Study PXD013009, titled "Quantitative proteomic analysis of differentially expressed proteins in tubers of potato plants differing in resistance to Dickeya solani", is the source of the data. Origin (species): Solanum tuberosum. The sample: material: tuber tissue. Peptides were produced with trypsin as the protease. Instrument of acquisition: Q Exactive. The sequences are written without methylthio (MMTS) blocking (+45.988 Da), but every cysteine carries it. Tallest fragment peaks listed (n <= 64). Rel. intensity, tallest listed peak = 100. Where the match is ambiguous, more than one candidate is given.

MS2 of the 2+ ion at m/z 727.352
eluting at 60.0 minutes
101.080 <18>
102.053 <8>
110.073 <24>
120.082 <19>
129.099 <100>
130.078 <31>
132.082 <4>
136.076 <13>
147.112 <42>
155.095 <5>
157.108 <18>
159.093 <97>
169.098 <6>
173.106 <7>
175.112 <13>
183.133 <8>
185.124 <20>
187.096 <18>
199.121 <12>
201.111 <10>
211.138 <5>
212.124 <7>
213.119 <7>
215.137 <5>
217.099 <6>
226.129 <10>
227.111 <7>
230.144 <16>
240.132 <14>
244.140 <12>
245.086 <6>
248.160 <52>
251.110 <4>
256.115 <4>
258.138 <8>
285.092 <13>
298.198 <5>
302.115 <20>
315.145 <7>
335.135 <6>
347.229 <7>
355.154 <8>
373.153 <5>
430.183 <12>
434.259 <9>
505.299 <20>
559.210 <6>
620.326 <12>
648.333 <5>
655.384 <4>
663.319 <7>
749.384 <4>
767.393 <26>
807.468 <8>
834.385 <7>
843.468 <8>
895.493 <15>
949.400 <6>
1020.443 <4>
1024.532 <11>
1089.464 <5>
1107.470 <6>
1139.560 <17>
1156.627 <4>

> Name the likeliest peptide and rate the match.
GAWDEKFDASVTK, confident

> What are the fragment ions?
| m/z | ion |
|---|---|
| 147.112 | y1 |
| 248.160 | y2 |
| 347.229 | y3 |
| 434.259 | y4 |
| 505.299 | y5 |
| 620.326 | y6 |
| 767.393 | y7 |
| 895.493 | y8 |
| 1024.532 | y9 |
| 1139.560 | y10 |
| 663.319 | y11^2 |
| 315.145 | b3 |
| 559.210 | b5 |
| 834.385 | b7 |
| 949.400 | b8 |
| 1020.443 | b9 |
| 1107.470 | b10 |
| 749.384 | y7-H2O |
| 1089.464 | b10-H2O |
| 302.115 | internal WD |
| 373.153 | internal AWD |
| 102.053 | imm(E) |
| 120.082 | imm(F) |
| 159.093 | imm(W) |